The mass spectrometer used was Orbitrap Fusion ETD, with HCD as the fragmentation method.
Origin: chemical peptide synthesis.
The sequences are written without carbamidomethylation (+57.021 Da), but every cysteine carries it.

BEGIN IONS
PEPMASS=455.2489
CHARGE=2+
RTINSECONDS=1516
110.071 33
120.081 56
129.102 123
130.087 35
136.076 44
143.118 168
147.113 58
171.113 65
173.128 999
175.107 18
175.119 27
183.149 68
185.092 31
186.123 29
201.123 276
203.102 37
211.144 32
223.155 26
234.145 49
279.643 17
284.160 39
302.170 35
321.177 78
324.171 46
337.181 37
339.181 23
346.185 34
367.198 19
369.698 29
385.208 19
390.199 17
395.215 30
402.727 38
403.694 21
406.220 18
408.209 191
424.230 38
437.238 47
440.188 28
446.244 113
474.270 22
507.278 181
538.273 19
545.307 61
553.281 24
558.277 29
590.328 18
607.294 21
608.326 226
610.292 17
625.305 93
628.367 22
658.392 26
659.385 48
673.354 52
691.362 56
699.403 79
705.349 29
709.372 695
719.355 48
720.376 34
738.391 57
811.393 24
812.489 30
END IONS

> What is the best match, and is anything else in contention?
SLTTVSSSK - almost certain, 99%

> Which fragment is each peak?
m/z 147.113: y1
m/z 234.145: y2
m/z 321.177: y3
m/z 408.209: y4
m/z 507.278: y5
m/z 608.326: y6
m/z 709.372: y7
m/z 201.123: b2
m/z 302.170: b3
m/z 129.102: y1-H2O
m/z 130.087: y1-NH3
m/z 390.199: y4-H2O
m/z 691.362: y7-H2O
m/z 346.185: y7-H2O^2+
m/z 402.727: y8-H2O^2+
m/z 284.160: b3-H2O
m/z 385.208: b4-H2O
m/z 173.128: a2
m/z 446.244: precursor-H2O^2+
m/z 175.107: int TT-CO
m/z 185.092: int TT-H2O
m/z 203.102: int TT

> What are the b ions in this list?
b2 and b3.

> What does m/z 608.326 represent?
mz=608.326; ion=y6; description=the last 6 residues (TVSSSK), charge 1+